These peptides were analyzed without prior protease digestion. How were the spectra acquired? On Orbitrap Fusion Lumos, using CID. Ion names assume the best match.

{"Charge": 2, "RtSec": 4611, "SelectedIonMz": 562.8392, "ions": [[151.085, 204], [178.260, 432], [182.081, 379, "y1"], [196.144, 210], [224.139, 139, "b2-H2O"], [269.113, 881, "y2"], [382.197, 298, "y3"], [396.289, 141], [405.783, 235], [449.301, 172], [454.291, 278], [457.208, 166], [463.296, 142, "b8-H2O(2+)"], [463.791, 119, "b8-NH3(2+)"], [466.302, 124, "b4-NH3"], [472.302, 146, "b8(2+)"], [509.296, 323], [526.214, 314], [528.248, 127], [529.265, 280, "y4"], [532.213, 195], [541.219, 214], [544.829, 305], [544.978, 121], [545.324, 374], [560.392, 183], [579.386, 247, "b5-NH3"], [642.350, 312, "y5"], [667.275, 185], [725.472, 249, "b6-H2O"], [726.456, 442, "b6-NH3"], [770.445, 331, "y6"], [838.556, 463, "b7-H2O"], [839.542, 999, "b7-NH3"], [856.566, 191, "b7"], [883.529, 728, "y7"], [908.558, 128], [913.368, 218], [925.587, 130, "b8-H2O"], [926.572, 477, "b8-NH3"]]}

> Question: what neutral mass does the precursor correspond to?
The expression (m/z − 1.00728) × 2 evaluates to 1123.664 Da.

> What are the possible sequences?
1. QILKLFLSY 0.99

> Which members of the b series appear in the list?
b7 and b8.

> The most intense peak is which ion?
The peak at m/z 839.542 is the ion b7-NH3, which here means the first 7 residues (QILKLFL), charge 1+ after loss of ammonia.

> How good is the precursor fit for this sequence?
The theoretical value, m/z 562.8393, yields a relative error of -0.3 ppm.

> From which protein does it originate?
Prenylcysteine oxidase 1 (PCYOX1, Q9UHG3), residues 417 to 425.